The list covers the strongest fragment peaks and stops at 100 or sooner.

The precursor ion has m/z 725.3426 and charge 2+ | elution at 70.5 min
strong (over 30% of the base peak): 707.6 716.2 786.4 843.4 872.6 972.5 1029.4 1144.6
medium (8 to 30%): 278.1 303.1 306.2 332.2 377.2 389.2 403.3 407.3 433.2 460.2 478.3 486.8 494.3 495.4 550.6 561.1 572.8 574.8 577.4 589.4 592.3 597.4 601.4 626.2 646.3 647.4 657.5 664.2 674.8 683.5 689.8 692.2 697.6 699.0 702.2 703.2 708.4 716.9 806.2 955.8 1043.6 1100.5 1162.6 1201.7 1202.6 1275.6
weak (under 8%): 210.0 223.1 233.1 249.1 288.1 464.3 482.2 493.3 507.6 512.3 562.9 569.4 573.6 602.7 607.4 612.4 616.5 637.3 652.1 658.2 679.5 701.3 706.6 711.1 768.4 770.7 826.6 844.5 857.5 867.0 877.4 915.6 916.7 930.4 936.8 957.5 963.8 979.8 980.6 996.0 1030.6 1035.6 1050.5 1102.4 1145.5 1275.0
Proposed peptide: none found
Neutral mass: 1448.671 Da

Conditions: The sample was obtained from Canis lupus familiaris. Sample conditions: strain: MDCK; material: extracellular vesicles from conditioned medium; medium: MEM with 5% exosome-depleted FBS; extract: ultracentrifugation pellet, tryptic digest. Enzyme: trypsin. Instrument of acquisition: LTQ Orbitrap Elite. The fragment scans are low resolution (about ±0.5 m/z).